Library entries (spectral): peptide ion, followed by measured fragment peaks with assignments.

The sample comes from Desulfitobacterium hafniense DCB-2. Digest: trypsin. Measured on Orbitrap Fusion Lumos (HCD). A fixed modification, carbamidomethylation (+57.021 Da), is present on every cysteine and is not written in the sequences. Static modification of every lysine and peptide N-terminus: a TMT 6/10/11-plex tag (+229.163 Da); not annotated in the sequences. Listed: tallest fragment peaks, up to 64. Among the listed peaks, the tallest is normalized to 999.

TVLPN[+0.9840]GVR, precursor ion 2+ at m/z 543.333
110.072=65
112.051=32
115.087=29
116.071=46
139.062=38
157.098=34 (internal GV)
158.093=140 (y1-NH3+)
173.151=31
175.120=388 (y1+)
176.161=34
188.161=38
213.088=34 (internal PN[+0.9840])
226.120=37
230.172=258 (cleaved tag)
257.162=47 (y2-NH3+)
270.110=49 (internal PN[+0.9840]G)
287.194=48
296.174=78
303.225=83 (a1+)
314.184=65 (y3-NH3+)
323.173=45
331.211=999 (y3+)
341.184=42
357.190=29
369.179=43 (internal PN[+0.9840]GV)
376.278=30
386.206=39
386.263=35
400.233=69
402.294=103 (a2+)
411.201=28
412.278=51 (b2-H2O+)
428.228=57 (y4-H2O+)
429.212=62 (y4-NH3+)
429.306=28
430.289=454 (b2+)
439.740=37
446.239=139 (y4+)
453.739=27
483.259=58
509.239=38
515.379=87 (a3+)
526.265=109 (y5-NH3+)
530.776=73
534.327=36 (parent-H2O++)
552.297=56
566.294=105
566.796=117
608.839=26
622.838=27
623.338=32
656.376=26 (y6+)
658.438=42
658.857=31
755.453=394 (b5+)
784.481=38 (a6+)
812.476=169 (b6+)
856.493=74
883.549=33
910.510=30
927.530=214
928.530=226
930.540=127
931.538=127
Assignment confidence: secure, 98%

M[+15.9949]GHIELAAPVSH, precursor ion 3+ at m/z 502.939
110.072=523 (imm H)
141.104=34 (internal AP-CO)
156.078=999 (y1+)
167.095=36 (internal GH-CO)
169.099=35 (internal AP)
169.135=219 (internal PV-CO)
179.095=27
185.131=32 (internal LA)
187.110=35 (internal VS)
195.090=33 (internal GH)
197.106=51
197.131=131 (internal PV)
208.074=28
215.141=108 (internal IE-CO)
220.121=38 (y4++)
223.110=26
225.101=376 (y2-H2O+)
226.641=42
230.173=40 (cleaved tag)
240.153=530
243.111=771 (y2+)
243.136=88 (internal IE)
254.151=168
266.153=72 (internal PVS-H2O)
268.169=51 (internal APV)
272.152=859
284.164=172 (internal PVS)
286.150=574 (b3++)
296.696=72
310.694=76
328.695=206
342.181=50 (y3+)
342.693=169 (b4++)
355.202=30 (internal APVS)
361.218=43
361.704=32
370.234=117 (b2-CH4SO+)
375.216=275
377.211=38 (b1+)
393.218=72
399.224=44
407.215=576 (b5++)
421.225=47 (y4-H2O+)
431.759=91
434.233=77 (b2+)
439.235=335 (y4+)
449.760=34
463.304=33
463.758=209 (b6++)
467.278=54
479.299=184
499.277=111 (b7++)
507.294=407 (b3-CH4SO+)
510.273=81 (y5+)
543.298=78 (a3+)
571.293=435 (b3+)
581.311=49 (y6+)
620.380=31 (b4-CH4SO+)
684.379=28 (b4+)
694.397=31 (y7+)
749.424=56 (b5-CH4SO+)
813.423=35 (b5+)
933.547=35 (b7-CH4SO+)
1004.584=25 (b8-CH4SO+)
Assignment confidence: secure, 99%

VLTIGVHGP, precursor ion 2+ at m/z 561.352
110.072=837 (imm H)
110.076=15
116.071=81 (y1+)
120.082=13
122.072=12
138.067=19
143.119=11
156.078=36
166.062=25
167.094=40 (internal HG-CO)
173.093=180 (y2+)
173.129=11
178.253=183
195.089=177 (internal HG)
209.141=13 (internal VH-CO)
213.100=29
220.110=17
223.084=34
230.172=115 (cleaved tag)
237.136=21 (internal VH)
266.990=11
292.142=15 (y3-H2O+)
294.158=20 (internal GVH)
301.246=82 (a1+)
310.153=220 (y3+)
329.241=163 (b1+)
343.255=11
357.246=12
374.185=16
376.278=15
398.819=12
402.205=10
442.326=206 (b2+)
448.363=11
452.306=12
461.814=13
466.303=26 (b7-H2O++)
475.309=52 (b7++)
489.822=12
499.349=19
503.819=41 (b8++)
515.379=25 (a3+)
525.364=59 (b3-H2O+)
543.375=344 (b3+)
628.466=28 (a4+)
638.449=47 (b4-H2O+)
656.460=133 (b4+)
669.493=14
685.487=13 (a5+)
713.481=999 (b5+)
730.507=13
784.555=167 (a6+)
800.798=12
812.550=465 (b6+)
963.569=13
Assignment confidence: secure, 99%

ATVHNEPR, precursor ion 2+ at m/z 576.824
100.076=75
100.113=71
100.369=37
102.704=37
103.934=36
110.072=252 (imm H)
113.195=39
114.092=67
116.071=263
116.184=38
116.464=44
124.360=43
124.718=44
142.087=74
142.179=42
143.119=59
146.082=219
147.847=60
149.291=48
158.082=67
160.119=47
161.845=52
173.129=204
175.120=251 (y1+)
178.254=518
199.577=61
212.141=97
230.172=237 (cleaved tag)
239.096=95
252.111=91 (internal HN)
254.802=61
255.147=205 (y2-NH3+)
269.100=83
272.173=999 (y2+)
285.738=63
296.842=58
301.209=135 (b1+)
319.697=119 (b4++)
347.751=62
355.072=122
363.143=79 (internal HNE-H2O)
374.262=97 (a2+)
376.720=76 (b5++)
381.154=70 (internal HNE)
402.258=242 (b2+)
501.327=260 (b3+)
522.438=74
638.386=107 (b4+)
669.181=78
752.431=158 (b5+)
803.667=65
852.437=106 (y7+)
881.474=264 (b6+)
923.475=157
994.514=262
997.520=220
998.518=245
Assignment confidence: secure, 99%